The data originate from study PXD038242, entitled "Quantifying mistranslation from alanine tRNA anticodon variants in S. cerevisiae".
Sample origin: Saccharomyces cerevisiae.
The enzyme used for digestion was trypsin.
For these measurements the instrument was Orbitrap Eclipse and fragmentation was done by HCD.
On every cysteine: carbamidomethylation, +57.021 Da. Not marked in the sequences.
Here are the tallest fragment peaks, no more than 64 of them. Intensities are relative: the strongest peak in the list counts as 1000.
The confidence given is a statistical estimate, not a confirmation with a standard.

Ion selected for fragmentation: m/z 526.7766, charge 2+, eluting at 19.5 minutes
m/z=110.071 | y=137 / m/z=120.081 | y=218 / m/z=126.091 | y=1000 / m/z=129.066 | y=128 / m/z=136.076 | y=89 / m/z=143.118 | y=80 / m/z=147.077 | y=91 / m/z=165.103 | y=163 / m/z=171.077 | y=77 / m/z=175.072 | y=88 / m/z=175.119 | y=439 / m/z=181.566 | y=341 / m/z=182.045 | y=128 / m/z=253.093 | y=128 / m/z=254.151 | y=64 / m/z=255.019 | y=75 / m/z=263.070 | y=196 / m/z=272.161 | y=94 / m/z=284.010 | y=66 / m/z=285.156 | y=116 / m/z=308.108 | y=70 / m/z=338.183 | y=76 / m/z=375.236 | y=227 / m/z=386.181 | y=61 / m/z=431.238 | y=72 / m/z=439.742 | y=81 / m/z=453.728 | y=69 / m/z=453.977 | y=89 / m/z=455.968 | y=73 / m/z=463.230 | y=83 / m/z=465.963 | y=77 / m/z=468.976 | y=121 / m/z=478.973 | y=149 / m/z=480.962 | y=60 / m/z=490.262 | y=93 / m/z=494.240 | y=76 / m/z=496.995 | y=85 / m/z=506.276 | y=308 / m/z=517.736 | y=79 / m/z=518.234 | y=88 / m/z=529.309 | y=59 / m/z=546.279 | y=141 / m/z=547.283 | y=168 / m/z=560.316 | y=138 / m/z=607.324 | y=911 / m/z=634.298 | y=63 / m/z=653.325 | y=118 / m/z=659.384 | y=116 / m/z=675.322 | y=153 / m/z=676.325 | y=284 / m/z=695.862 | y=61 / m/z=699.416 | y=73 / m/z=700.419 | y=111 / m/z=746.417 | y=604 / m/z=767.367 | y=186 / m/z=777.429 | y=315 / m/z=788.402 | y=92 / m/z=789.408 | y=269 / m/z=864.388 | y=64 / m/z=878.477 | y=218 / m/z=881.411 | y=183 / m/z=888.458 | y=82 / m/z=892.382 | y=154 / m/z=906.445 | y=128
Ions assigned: 175.119 -> y1; 375.236 -> y3; 506.276 -> y4; 607.324 -> y5; 777.429 -> y6; 878.477 -> y7; 439.742 -> y7++; 175.072 -> b2; 147.077 -> a2; 126.091 -> imm K(ac)-NH3; 143.118 -> imm K(ac)
Match: SSTK[Acetyl]TMTVR
Probability correct: 99%
Other possibilities: -
Mods: acetylation on K4
Theoretical neutral mass: 1051.5332 Da
Matched intensity: 36%
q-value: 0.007
Neutral mass: 1051.539 Da
Termini: one end was not made by the enzyme
Stretches of unproven order: T7-V8